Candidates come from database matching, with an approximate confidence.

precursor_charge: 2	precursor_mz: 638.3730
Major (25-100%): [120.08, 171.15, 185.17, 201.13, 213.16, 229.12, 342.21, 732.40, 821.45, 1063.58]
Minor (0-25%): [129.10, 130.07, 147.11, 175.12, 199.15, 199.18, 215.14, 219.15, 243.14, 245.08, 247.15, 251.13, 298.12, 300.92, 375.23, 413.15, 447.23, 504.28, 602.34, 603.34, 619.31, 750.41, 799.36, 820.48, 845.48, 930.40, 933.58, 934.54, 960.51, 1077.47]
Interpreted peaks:
ion	m/z
y1	147.11
y3	375.23
y5	603.34
y6	750.41
y7	821.45
y8	934.54
y9	1063.58
b2	213.16
b3	342.21
y1-H2O	129.10
y6-H2O	732.40
a2	185.17
VE-CO internal	201.13
EI-CO internal	215.14
FV-CO internal	219.15
VE internal	229.12
EI internal	243.14
FV internal	247.15
AFVE internal	447.23
imm. F	120.08
Likeliest peptide: LVEIAFVEIDK
Confidence: secure
PTMs: none
Monoisotopic mass: 1274.7122 Da
Matched intensity: 65%
Cleavages seen: 7 of 10
Measured neutral mass: 1274.731 Da
Residues the ladder does not order: L1-V2, V7-E8, I9-D10

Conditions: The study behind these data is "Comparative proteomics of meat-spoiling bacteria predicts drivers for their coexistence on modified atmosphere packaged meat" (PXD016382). The sample: material: bacterial cells; medium: meat simulation medium; time: exponential growth phase. Peptides were produced with trypsin as the protease. Run on Q Exactive HF-X, fragmented with HCD.